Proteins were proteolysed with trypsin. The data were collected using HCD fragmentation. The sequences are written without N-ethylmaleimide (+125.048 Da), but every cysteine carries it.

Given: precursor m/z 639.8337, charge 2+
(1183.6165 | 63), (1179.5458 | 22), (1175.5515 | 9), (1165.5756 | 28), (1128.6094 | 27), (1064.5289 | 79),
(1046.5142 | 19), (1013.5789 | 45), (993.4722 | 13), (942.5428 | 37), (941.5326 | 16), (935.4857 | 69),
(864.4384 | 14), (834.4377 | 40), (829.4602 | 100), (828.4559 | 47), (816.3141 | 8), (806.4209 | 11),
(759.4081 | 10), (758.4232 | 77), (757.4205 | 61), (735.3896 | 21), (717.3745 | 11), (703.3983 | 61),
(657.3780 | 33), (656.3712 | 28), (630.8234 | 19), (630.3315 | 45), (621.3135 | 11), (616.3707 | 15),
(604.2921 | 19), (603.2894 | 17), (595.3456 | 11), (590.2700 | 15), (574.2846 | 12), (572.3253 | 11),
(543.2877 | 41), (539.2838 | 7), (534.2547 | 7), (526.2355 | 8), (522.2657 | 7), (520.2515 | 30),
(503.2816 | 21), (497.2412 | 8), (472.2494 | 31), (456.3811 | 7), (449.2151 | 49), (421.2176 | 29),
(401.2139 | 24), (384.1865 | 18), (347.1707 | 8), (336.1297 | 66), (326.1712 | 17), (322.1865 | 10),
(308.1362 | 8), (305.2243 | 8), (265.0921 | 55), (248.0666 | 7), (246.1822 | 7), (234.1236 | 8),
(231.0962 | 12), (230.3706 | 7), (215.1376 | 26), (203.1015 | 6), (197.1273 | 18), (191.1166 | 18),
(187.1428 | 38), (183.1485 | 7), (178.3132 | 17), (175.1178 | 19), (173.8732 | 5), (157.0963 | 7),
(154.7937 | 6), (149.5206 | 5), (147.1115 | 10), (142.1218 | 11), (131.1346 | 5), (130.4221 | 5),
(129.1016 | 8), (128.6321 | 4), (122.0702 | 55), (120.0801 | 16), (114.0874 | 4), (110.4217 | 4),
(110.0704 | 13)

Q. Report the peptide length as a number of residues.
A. Length: 11 residues.

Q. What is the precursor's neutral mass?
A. Result 1277.653 Da; calc: (m/z − 1.00728) × 2.

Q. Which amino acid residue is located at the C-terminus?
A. K, lysine.

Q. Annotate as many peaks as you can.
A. y9+ = 1064.5289; y8+ = 935.4857; y6+ = 703.3983; y7+ = 834.4377; a2+ = 187.1428; y10+ = 1165.5756; b2+ = 215.1376; y4+ = 503.2816; y9-H2O+ = 1046.5142; precursor-H2O++ = 630.8234; b2-H2O+ = 197.1273; b3-H2O+ = 326.1712; y5+ = 616.3707; y10-H2O++ = 574.2846; y1+ = 147.1115; y1-H2O+ = 129.1016; y2+ = 246.1822

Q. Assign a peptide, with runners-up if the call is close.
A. {"LTETMSIEQVK": "99%"}